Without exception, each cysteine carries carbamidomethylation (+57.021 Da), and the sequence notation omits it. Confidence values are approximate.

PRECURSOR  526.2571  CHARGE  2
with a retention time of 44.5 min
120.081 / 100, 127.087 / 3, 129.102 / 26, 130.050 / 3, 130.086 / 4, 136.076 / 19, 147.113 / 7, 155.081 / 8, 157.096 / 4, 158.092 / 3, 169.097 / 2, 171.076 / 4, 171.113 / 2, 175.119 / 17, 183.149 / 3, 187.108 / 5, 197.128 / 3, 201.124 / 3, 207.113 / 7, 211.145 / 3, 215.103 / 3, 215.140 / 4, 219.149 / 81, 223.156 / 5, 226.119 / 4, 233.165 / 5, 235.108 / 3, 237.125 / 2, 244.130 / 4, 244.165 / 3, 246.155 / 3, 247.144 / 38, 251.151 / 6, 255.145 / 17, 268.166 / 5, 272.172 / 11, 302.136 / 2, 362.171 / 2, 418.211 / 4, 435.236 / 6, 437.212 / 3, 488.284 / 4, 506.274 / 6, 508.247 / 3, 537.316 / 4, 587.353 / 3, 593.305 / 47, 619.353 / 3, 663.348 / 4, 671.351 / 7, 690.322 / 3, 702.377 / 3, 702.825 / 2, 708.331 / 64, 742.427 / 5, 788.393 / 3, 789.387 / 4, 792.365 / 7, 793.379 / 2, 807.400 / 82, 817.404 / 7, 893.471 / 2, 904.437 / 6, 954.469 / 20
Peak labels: {"120.081": "imm(F)", "175.119": "y1", "207.113": "a2", "817.404": "y7", "904.437": "y8", "488.284": "y4", "235.108": "b2", "158.092": "y1-NH3", "246.155": "y2", "587.353": "y5", "702.377": "y6"}
Call: FSDDVIEAR (0.99)
PTMs: none
Precursor neutral mass: 1050.500 Da
Residues the ladder does not order: I6-E7

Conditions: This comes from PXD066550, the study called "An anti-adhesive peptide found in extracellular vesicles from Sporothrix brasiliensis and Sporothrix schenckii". The sample is from Sporothrix sp. Extracellular vesicles were isolated from two sporotrichosis agents, Sporothrix brasiliensis and Sporothrix schenckii, grown on solid medium, and their protein cargo was characterised by label-free proteomics to find shared and species-specific components. Three biological replicates per species were run, mostly in technical duplicate. Cleaved with trypsin. Fragment spectra were generated by HCD and measured on Orbitrap Exploris 480.